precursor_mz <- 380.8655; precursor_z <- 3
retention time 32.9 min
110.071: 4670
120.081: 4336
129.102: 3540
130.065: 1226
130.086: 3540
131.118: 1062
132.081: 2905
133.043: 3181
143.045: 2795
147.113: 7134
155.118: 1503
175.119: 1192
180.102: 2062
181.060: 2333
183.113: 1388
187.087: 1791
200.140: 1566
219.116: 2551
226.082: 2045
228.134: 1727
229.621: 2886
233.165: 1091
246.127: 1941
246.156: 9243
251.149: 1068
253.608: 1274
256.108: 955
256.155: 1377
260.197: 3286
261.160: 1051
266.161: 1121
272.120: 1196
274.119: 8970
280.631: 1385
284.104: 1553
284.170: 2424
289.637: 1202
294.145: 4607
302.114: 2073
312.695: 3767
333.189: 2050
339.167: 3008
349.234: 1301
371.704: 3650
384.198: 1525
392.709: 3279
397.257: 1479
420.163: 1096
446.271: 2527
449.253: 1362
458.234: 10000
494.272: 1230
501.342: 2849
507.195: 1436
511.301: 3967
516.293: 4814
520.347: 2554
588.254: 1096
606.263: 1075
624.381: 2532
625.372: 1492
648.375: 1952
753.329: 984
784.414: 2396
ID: ENLC[+57.0215]LNLHK (99%)
Share of listed intensity explained: 33%
Cleavages seen: 7 of 8
Taxon: Homo sapiens
Precursor neutral mass: 1139.575 Da
Assigned peaks:
147.113  y1
284.170  y2
397.257  y3
511.301  y4
256.155  y4++
624.381  y5
312.695  y5++
784.414  y6
392.709  y6++
449.253  y7++
129.102  y1-H2O
130.086  y1-NH3
266.161  y2-H2O
494.272  y4-NH3
384.198  y6-NH3++
226.082  b2-H2O
339.167  b3-H2O
110.071  imm. H
133.043  imm. C(cam)

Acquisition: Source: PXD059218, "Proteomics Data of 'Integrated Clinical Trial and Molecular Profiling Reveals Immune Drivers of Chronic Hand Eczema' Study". The sample under study is from Homo sapiens. Experimental condition: material: skin. Digestion enzyme: trypsin. Fragment spectra were generated by HCD and measured on Orbitrap Exploris 480.